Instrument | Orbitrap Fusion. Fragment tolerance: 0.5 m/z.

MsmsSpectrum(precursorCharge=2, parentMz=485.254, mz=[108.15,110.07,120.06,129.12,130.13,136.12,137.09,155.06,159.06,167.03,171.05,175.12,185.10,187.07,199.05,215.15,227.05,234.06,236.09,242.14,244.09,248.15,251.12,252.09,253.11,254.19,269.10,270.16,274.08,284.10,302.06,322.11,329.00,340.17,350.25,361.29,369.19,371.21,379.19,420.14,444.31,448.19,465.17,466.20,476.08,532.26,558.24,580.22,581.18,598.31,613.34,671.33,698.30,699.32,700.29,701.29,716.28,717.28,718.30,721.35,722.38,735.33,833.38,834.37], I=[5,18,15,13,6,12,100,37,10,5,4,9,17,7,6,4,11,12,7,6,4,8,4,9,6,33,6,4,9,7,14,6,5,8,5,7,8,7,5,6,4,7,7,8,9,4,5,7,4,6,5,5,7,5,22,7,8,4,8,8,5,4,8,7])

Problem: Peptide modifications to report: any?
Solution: Modified: yes (a heavy SILAC label on K1 and a heavy SILAC label on K7).

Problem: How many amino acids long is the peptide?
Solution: It contains 7 residues.

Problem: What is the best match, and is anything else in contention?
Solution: K(+8)DWYDVK(+8)
Assignment confidence: almost certain

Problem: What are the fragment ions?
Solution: 136.12 Y immonium; 137.09 y1-H2O; 155.06 y1; 159.06 W immonium; 234.06 b2-H2O; 252.09 b2; 254.19 y2; 369.19 y3; 420.14 b3-H2O; 476.08 parent-H2O^2; 532.26 y4; 698.30 b5-H2O; 700.29 y5-H2O; 716.28 b5; 717.28 b5 13C; 718.30 y5; 833.38 y6

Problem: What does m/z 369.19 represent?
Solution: Ion: y3. m/z: 369.19. Corresponds to the last 3 residues (DVK), charge 1+.

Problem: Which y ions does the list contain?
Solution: y1, y2, y3, y4, y5 and y6.